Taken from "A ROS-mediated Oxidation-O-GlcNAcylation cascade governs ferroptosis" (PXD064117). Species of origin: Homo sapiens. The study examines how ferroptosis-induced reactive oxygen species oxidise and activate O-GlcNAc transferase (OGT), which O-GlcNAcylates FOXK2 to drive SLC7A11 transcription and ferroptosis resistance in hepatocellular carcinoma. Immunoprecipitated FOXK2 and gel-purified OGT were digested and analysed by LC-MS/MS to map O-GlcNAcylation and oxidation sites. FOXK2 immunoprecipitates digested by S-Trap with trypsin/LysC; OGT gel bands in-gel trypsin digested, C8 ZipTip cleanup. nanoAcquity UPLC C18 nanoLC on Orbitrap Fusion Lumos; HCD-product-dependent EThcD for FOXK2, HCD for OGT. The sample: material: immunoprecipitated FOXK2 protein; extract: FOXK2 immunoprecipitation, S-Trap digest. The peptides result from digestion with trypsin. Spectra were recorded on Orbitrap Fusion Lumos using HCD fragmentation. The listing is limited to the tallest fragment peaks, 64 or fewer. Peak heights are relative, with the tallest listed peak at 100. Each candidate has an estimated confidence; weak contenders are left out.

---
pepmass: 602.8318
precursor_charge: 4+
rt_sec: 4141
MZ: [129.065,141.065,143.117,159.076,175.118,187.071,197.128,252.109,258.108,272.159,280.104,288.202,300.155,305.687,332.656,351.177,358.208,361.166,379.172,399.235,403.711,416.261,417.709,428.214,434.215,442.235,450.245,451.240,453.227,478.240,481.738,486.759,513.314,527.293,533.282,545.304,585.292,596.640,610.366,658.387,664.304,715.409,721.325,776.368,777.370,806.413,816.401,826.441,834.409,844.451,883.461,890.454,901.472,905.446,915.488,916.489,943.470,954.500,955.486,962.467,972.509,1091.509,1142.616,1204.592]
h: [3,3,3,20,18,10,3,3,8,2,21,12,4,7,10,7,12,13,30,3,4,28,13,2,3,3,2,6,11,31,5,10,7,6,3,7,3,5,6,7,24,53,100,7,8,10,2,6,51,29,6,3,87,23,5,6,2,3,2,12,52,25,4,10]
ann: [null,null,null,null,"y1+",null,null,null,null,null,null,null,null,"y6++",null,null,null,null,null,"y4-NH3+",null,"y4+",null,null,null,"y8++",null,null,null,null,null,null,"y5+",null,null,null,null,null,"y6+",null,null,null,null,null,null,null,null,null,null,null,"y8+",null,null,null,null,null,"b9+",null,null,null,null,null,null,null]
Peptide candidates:
#1 IKTEDGEGIVIALSVD(cam)TPPAAVR	25%
#2 (cam)-IKTEDGEGIVIALSVDTPPAAVR	10%
#3 other	65%